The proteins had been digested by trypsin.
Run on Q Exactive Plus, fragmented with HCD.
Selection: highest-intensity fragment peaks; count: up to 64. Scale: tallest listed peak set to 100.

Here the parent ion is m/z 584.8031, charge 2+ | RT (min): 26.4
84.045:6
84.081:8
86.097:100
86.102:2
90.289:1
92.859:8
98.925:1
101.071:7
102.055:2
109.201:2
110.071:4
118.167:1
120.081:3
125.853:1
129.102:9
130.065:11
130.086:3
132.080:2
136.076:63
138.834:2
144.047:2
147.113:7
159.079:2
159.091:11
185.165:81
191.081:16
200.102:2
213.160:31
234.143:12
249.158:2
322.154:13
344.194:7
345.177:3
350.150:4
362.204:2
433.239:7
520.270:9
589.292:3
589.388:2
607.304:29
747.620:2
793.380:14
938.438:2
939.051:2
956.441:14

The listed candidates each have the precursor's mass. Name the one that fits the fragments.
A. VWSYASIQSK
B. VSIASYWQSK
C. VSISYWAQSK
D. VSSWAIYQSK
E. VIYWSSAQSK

E (VIYWSSAQSK). Looking at matched b and y ions, we get 3 for A, 3 for B, 4 for C, 3 for D and 9 for E.

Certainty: very high
Peak labels: immonium Q-NH3 at 84.045, immonium K-NH3 at 84.081, immonium L/I at 86.097, immonium Q at 101.071, y1-H2O at 129.102, y1-NH3 at 130.086, immonium Y at 136.076, y1 at 147.113, immonium W at 159.091, a2 at 185.165, internal-AQ at 200.102, b2 at 213.160, y2 at 234.143, internal-YW-CO at 322.154, y3-H2O at 344.194, y3-NH3 at 345.177, internal-YW at 350.150, y3 at 362.204, y4 at 433.239, y5 at 520.270, y6-H2O at 589.292, y6 at 607.304, y7 at 793.380, y8-H2O at 938.438, y8 at 956.441